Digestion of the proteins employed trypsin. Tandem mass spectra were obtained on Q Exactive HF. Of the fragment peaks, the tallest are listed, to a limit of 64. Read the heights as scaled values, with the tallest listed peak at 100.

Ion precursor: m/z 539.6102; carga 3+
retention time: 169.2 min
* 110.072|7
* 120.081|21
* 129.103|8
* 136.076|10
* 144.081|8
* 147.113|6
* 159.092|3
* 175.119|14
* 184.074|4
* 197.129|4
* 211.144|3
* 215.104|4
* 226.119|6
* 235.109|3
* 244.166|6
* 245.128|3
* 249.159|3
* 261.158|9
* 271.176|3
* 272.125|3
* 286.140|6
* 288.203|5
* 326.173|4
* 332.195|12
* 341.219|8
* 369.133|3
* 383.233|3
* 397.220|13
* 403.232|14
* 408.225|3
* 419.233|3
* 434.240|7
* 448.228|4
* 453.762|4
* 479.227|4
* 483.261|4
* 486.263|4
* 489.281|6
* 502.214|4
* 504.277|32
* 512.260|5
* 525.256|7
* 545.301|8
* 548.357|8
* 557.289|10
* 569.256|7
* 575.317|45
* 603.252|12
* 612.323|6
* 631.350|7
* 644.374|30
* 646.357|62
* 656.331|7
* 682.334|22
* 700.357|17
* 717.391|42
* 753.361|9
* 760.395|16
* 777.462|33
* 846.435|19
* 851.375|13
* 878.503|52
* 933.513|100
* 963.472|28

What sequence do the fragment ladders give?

For the precursor at m/z 539.6102 in charge state 3+, the neutral mass is 1615.809 Da.

Take water plus a proton (19.018) as the start and read the y series from the C-terminus:
y1 147.113: +128.095 = K
y 261.158: +114.045 = a gap consistent with N, or G + G
y 332.195: +71.037 = A
y 403.232: +71.037 = A
y 504.277: +101.045 = T
y 575.317: +71.040 = A
y 646.357: +71.040 = A
y 717.391: +71.034 = A
y 846.435: +129.044 = E
Difference between MH+ and the last y ion: 770.38 = a gap, left open

b series | from N-terminus | start H+ (1.007):
b2 215.104: +214.097 = a gap that fits D + V (order open)
b3 286.140: +71.036 = A
b 700.357: +414.217 = a gap, left open

From b 700.357, y 846.435 and the neutral mass: 71.03 = A

So far the sequence reads <gap 214.097>A<gap 414.217>AEAAATAA<gap 114.045>K, with masses in place of the unread parts.

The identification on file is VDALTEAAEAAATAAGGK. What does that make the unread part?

VD accounts for the 214.097 gap (calc. 214.095).
LTEA accounts for the 414.217 gap (calc. 414.211).
GG accounts for the 114.045 gap (calc. 114.043).
The peptide's calculated mass is 1615.805 Da.

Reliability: confident
Peaks accounted for: y1 at 147.113 | y3 at 261.158 | y4 at 332.195 | y5 at 403.232 | y6 at 504.277 | y7 at 575.317 | y8 at 646.357 | y9 at 717.391 | y10 at 846.435 | b2 at 215.104 | b3 at 286.140 | b7 at 700.357 | y1-H2O at 129.103 | y6-H2O at 486.263 | b7-H2O at 682.334 | internal EAA at 272.125